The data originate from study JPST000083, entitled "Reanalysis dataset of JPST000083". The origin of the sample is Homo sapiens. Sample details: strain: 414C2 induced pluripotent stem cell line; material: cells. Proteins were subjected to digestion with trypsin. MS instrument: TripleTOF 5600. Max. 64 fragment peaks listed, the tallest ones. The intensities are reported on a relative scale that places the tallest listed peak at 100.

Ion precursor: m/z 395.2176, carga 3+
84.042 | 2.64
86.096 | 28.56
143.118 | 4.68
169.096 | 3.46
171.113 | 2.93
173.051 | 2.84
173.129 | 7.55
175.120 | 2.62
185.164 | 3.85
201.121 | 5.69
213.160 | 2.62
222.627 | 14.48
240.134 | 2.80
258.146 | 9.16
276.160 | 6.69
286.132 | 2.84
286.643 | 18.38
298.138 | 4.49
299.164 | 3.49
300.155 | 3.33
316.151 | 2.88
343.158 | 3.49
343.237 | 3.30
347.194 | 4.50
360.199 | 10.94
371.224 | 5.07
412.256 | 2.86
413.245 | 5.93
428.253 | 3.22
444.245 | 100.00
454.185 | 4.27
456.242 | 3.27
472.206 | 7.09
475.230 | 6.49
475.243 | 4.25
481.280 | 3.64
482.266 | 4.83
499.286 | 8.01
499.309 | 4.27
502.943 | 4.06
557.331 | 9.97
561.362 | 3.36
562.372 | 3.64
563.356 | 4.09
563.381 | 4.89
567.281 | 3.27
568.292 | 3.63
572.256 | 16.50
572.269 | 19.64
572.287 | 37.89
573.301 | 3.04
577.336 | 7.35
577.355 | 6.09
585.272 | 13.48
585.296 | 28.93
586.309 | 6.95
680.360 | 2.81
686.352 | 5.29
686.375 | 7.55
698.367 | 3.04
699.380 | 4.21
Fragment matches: 86.096: L/I immonium, 173.129: a2, 175.120: y1, 201.121: b2, 240.134: b3-H2O, 258.146: b3, 286.643: y5²⁺, 343.237: a4, 360.199: y3, 371.224: b4, 412.256: int(LGLQ), 475.230: y4, 481.280: b5-H2O, 482.266: b5-NH3, 499.286: b5, 572.287: y5
Likeliest peptide: SLGLQLPDGQR
Confidence in the match: 99%
Mass error: -4.0 ppm
Bond coverage: 8 of 10
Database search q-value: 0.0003
From protein: Phosphoribosylformylglycinamidine synthase (PFAS, O15067)
Location: 407-417
Protein's organism: Homo sapiens
Observed mass: 1182.631 Da
Residues whose order the peaks leave open: S1-L2, G9-Q10